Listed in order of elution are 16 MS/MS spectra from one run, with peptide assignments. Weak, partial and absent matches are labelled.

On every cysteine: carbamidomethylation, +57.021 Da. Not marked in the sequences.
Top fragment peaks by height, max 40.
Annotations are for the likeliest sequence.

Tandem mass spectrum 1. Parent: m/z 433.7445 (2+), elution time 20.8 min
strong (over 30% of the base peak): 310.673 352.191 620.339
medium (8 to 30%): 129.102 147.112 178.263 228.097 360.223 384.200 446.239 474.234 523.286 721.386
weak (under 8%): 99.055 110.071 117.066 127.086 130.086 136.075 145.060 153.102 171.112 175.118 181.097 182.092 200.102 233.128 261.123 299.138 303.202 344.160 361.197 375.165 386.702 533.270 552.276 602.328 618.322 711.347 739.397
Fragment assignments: nothing assigned
Top candidate: no confident match

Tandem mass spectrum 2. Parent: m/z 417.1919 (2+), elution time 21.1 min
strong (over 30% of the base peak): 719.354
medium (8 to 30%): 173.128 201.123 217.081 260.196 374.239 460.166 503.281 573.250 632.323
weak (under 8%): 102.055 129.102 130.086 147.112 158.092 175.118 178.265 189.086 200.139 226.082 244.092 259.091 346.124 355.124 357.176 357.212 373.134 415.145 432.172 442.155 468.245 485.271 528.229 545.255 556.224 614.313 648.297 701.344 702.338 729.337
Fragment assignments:
102.06 → immonium E
129.10 → y1-H2O+
130.09 → y1-NH3+
147.11 → y1+
158.09 → a2+
648.30 → y5+
Top candidate: NAAEWDK
Assignment confidence: 90%
Runners-up: none close

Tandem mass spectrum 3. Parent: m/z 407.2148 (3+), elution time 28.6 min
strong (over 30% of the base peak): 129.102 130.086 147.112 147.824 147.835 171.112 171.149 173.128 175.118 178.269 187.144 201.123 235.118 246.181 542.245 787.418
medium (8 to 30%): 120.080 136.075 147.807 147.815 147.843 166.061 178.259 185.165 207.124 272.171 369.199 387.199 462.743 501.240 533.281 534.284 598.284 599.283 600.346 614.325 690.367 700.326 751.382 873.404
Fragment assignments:
129.10 → y1-H2O+
130.09 → y1-NH3+
147.11 → y1+
171.11 → a2+
246.18 → y2+
462.74 → y8++
542.25 → int PSIED
690.37 → y6+
787.42 → y7+
Top candidate: TPPHPSIEDVK
Assignment confidence: 99%
Runners-up: none close

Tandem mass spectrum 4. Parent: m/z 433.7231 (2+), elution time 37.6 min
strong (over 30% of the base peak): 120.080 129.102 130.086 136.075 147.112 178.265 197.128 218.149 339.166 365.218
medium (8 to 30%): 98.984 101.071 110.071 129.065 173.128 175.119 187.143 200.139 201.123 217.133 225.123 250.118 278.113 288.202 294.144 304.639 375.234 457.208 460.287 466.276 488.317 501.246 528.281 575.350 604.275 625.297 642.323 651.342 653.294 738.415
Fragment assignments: nothing assigned
Top candidate: no peptide assigned

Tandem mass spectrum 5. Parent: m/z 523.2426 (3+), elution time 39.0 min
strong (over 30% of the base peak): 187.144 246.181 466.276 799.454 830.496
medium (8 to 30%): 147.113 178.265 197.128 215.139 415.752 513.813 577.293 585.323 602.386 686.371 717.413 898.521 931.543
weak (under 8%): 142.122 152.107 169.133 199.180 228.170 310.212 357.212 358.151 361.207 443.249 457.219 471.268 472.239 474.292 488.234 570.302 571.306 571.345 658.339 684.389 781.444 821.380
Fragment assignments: nothing assigned
Top candidate: no confident match
Seems to contain ions of: LTLDKLDVK [z=2] - y1+ 147.11, b2+ 215.14, y2+ 246.18, y3+ 361.21, b4+ 443.25, y4+ 474.29, b5+ 571.35, y5+ 602.39, y6+ 717.41, b7+ 799.45, y7+ 830.50, b8+ 898.52, y8+ 931.54

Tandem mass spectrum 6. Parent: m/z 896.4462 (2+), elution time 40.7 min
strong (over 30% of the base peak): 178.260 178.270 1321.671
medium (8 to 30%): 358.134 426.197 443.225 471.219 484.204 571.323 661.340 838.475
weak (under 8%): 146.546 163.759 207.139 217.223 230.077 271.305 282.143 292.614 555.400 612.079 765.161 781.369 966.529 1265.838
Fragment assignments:
230.08 → int DN
358.13 → b4+
443.23 → a5+
471.22 → b5+
484.20 → int PEEQ
571.32 → y5+
661.34 → y12++
838.48 → y8+
966.53 → y9+
1321.67 → y12+
Top candidate: AGDNIPEEQPVAPTPTR
Assignment confidence: 90%
Runners-up: none close

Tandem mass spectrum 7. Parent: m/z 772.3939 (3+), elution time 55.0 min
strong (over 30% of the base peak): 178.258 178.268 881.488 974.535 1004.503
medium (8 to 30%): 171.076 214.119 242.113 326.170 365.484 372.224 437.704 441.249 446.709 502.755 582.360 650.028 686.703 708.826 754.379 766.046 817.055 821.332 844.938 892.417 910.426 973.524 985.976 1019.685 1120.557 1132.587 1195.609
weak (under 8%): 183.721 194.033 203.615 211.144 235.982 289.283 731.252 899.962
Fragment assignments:
326.17 → int PID
372.22 → y3+
441.25 → y8++
582.36 → y5+
881.49 → y8+
892.42 → b10-H2O+
910.43 → b10+
1120.56 → b12+
1195.61 → y11+
Top candidate: TPGPPSAQSSPIDAQPAMPLPQK
Assignment confidence: 60%
Runners-up: none close

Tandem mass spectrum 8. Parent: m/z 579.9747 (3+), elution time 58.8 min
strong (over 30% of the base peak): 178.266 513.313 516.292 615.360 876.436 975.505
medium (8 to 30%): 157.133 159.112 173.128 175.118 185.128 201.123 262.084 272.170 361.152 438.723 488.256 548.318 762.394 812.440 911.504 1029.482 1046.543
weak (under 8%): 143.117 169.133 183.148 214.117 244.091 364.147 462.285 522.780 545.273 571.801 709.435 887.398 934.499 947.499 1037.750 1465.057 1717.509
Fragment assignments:
173.13 → a2+
175.12 → y1+
201.12 → b2+
513.31 → y4+
709.44 → y6+
1029.48 → b10+
Top candidate: SLLSNVEGDNPVPIQR
Assignment confidence: 90%
Runners-up: none close

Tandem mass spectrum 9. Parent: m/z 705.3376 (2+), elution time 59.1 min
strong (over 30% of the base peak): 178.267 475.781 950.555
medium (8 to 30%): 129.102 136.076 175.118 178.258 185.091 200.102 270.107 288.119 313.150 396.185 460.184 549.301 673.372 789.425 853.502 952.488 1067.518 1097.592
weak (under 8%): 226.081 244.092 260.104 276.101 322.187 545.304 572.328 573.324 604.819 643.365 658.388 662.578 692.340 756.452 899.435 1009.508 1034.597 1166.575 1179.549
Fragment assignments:
136.08 → immonium Y
175.12 → y1+
226.08 → b2-H2O+
244.09 → b2+
545.30 → y4+
658.39 → y5+
789.43 → y6+
952.49 → y7+
1067.52 → y8+
1166.58 → y9+
Top candidate: ENVDYMIQELR
Assignment confidence: 99%
Runners-up: none close

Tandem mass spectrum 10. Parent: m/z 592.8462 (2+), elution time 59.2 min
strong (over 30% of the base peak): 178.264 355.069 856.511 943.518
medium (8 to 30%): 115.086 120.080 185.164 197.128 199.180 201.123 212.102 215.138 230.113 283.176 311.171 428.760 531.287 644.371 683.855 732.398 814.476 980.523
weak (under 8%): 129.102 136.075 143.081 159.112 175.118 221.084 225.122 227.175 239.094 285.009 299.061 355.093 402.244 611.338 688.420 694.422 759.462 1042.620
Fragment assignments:
115.09 → a2+
129.10 → y1-H2O+
143.08 → b2+
212.10 → b3-H2O+
230.11 → b3+
311.17 → b4-H2O+
428.76 → y8++
611.34 → int PALTDL
688.42 → y6+
759.46 → y7+
856.51 → y8+
1042.62 → y10+
Top candidate: AASVPALTDLVK
Assignment confidence: 90%
Runners-up: none close

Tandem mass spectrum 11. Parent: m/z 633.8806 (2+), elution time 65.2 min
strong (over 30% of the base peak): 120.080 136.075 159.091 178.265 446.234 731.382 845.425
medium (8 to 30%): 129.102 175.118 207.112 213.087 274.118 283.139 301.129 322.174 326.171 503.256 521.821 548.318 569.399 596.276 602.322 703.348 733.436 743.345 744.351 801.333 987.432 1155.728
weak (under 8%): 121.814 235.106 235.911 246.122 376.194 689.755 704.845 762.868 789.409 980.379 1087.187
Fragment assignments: nothing assigned
Top candidate: no peptide assigned

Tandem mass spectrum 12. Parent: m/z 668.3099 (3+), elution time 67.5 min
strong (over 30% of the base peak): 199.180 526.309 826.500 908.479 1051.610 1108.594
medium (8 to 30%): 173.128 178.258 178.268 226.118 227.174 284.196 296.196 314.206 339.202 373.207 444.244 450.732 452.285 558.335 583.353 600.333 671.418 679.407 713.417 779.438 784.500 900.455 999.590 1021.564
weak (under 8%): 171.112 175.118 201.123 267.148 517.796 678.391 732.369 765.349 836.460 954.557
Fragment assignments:
267.15 → a2+
450.73 → y9++
732.37 → y7+
836.46 → y9-CH4SO+
900.46 → y9+
Top candidate: FFDSFGDLSSPAAVM[+15.9949]GNPK
Assignment confidence: 60%
Runners-up: none close
Probably mixed in: GLLPQLLGVAPEK [z=2] - b2+ 171.11, b3+ 284.20, y3+ 373.21, y4+ 444.24, y6+ 600.33, y7+ 713.42, y8+ 826.50, y9+ 954.56, y10+ 1051.61

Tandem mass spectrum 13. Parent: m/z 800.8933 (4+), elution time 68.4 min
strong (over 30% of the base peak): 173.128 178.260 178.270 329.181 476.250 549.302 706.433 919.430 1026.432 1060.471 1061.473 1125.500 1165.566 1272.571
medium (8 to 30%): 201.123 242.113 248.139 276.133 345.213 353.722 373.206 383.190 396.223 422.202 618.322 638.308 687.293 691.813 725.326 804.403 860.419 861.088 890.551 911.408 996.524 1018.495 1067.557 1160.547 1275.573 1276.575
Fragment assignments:
396.22 → b5+
860.42 → y24+++
996.52 → y10+
1067.56 → y11+
1272.57 → b13-NH3+
Top candidate: AGAPVPEPPSEEQQQALEQFASAAAHSTPVR
Assignment confidence: 60%
Runners-up: none close

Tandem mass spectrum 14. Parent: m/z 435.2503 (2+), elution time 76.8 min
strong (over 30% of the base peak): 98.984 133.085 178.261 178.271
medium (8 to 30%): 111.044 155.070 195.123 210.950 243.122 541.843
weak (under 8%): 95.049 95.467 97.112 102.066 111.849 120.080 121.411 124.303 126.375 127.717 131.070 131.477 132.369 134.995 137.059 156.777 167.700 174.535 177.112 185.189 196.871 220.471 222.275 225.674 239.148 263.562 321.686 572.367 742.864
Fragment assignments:
572.37 → y5+
Top candidate: [-17.0265]-QSVARGLR
Assignment confidence: 60%
Runners-up: none close

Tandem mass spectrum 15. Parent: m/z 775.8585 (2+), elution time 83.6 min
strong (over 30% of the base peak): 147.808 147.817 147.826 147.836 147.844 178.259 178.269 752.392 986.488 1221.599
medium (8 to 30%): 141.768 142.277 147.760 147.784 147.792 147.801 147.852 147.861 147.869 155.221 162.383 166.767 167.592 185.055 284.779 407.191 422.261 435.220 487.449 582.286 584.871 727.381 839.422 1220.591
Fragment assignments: nothing assigned
Top candidate: no reliable match

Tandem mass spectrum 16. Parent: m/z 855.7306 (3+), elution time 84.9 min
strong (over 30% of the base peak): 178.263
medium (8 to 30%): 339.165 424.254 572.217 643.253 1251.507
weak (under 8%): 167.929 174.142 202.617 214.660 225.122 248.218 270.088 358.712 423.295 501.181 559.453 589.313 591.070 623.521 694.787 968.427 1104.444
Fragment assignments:
225.12 → b2+
339.17 → b3+
694.79 → y10++
1104.44 → y8+
1251.51 → y9+
Top candidate: [-17.0265]-QLNIIQNAEAVHFFCNYEESR
Assignment confidence: 90%
Runners-up: none close

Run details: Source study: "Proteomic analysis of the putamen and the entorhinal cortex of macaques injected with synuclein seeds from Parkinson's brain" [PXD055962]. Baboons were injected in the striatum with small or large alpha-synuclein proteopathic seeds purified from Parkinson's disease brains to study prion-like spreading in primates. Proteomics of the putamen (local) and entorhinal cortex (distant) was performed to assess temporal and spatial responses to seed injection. Recorded for this sample: organism: Papio (baboon). The digesting enzyme was trypsin. Spectra were acquired by HCD fragmentation; the instrument was Orbitrap Fusion Lumos.